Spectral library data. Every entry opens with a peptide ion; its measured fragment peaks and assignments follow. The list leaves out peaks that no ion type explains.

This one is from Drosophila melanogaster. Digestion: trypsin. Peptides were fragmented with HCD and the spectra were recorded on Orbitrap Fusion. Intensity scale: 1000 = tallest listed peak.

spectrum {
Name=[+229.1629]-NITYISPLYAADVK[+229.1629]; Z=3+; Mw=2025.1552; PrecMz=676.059
#Peak m/z, INTENSITY, Annotation
230.170, 1000, intact tag
376.275, 844, y1
721.407, 766, b4
921.525, 758, b6
136.076, 753, imm Y
558.344, 568, b3
590.373, 450, y3
475.344, 415, y2
834.493, 399, b5
}
Confidence: high, 99%

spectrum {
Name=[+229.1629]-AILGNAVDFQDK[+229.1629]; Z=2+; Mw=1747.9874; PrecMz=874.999
#Peak m/z, INTENSITY, Annotation
230.170, 1000, intact tag
301.207, 686, b1
376.275, 534, y1
414.291, 524, b2
766.428, 283, y4
769.475, 253, b6
983.568, 246, b8
698.440, 222, b5
881.454, 217, y5
273.211, 216, a1
527.376, 195, b3
386.296, 162, a2
868.544, 130, b7
584.397, 122, b4
1335.708, 121, y10
1222.626, 118, y9
1051.561, 108, y7
491.304, 104, y2
741.481, 94, a6
619.362, 88, y3
980.526, 83, y6
1373.728, 72, b11
670.442, 60, a5
1448.801, 58, y11
120.081, 49, imm F
865.997, 46, p-H2O^2
}
Confidence: high, 99%

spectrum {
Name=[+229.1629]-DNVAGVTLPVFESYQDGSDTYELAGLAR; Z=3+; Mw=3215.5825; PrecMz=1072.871
#Peak m/z, INTENSITY, Annotation
886.483, 1000, b7
999.565, 841, b8
686.366, 689, b5
868.472, 627, b7-H2O
785.434, 613, b6
169.133, 545, internal PV-CO
197.128, 538, internal PV
629.345, 491, b4
1252.615, 489, y12
120.081, 397, imm F
175.119, 395, y1
136.076, 394, imm Y
558.308, 377, b3
1367.641, 367, y13
230.170, 366, intact tag
981.555, 362, b8-H2O
487.299, 325, y5
993.536, 317, y9
416.261, 270, y4
246.156, 227, y2
600.382, 224, y6
892.487, 199, y8
344.197, 191, internal PVF
757.436, 188, a6
1108.561, 182, y10
277.118, 179, internal FE
473.239, 171, internal PVFE
459.240, 161, b2
346.139, 152, internal FES-H2O
1478.679, 151, y14-NH3
971.572, 144, a8
530.314, 140, a3
249.123, 135, internal FE-CO
729.425, 134, y7
1195.690, 134, b10
1496.708, 130, y14 M+1
1495.700, 128, y14
1195.592, 123, y11
1746.802, 113, y16 M+1
364.150, 104, internal FES
858.487, 102, a7
229.129, 98, y2-NH3
1234.611, 96, y12-H2O
1745.799, 74, y16
1477.695, 68, y14-H2O
407.155, 61, internal YQD
201.123, 59, internal VT
560.273, 58, internal PVFES
244.092, 54, internal QD
293.113, 50, internal YE
211.144, 48, internal LP
158.092, 48, y1-NH3
601.349, 48, a4
1349.627, 48, y13-H2O
}
Confidence: high, 99%

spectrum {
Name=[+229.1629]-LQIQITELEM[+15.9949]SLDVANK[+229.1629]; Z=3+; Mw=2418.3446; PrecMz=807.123
#Peak m/z, INTENSITY, Annotation
712.456, 1000, b4
561.357, 991, y3
775.451, 611, y5
1055.630, 593, b7
490.319, 586, y2
825.540, 540, b5
230.169, 470, intact tag
660.425, 457, y4
471.313, 455, b2
584.398, 436, b3
376.275, 379, y1
926.588, 268, b6
1168.713, 207, b8
1298.761, 175, b9 M+1
197.128, 169, internal IT-H2O
231.097, 167, internal TE
975.567, 165, y7
235.074, 159, internal M[+15.9949]S
1297.754, 150, b9
243.134, 134, internal EL
1037.622, 130, b7-H2O
213.087, 120, internal TE-H2O
277.085, 118, internal EM[+15.9949]
888.535, 117, y6
473.294, 104, y2-NH3
908.576, 103, b6-H2O
201.123, 94, internal SL
343.254, 91, b1
316.150, 86, internal SLD
217.064, 83, internal M[+15.9949]S-H2O
215.139, 80, internal IT
173.128, 78, internal SL-CO
1028.637, 75, a7 M+1
556.403, 74, a3
463.185, 74, internal M[+15.9949]SLD
1027.635, 72, a7
259.074, 70, internal EM[+15.9949]-H2O
684.462, 68, a4
797.546, 67, a5
326.170, 59, internal ITE-H2O
544.329, 59, y3-NH3
344.181, 59, internal ITE
225.123, 58, internal EL-H2O
390.169, 55, internal LEM[+15.9949]
1058.606, 54, y8-CH4SO
242.150, 51, internal QI
207.080, 48, internal M[+15.9949]S-CO
758.429, 42, y5-NH3
348.159, 39, internal M[+15.9949]SL
898.596, 36, a6
473.224, 36, internal TELE
372.159, 35, internal LEM[+15.9949]-H2O
1187.647, 34, y9-CH4SO
315.259, 34, a1
183.113, 33, internal SL-H2O
298.139, 31, internal SLD-H2O
171.113, 28, internal VA
957.557, 26, y7-H2O
}
Confidence: high, 99%

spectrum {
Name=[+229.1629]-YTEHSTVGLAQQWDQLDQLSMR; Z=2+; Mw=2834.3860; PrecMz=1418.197
#Peak m/z, INTENSITY, Annotation
230.169, 1000, intact tag
634.333, 895, y5
623.323, 670, b3
990.504, 640, y8
760.382, 422, b4
1217.633, 371, b9
1788.863, 347, y15
732.386, 318, a4
948.461, 308, b6
175.119, 268, y1
1104.557, 266, b8
110.071, 251, imm H
847.413, 251, b5
1618.770, 250, y13
1047.526, 248, b7
595.326, 232, a3
605.312, 191, b3-H2O
1019.535, 188, a7
930.446, 182, b6-H2O
494.280, 176, b2
2076.012, 169, y18
1771.837, 165, y15-NH3
920.464, 162, a6
}
Confidence: high, 99%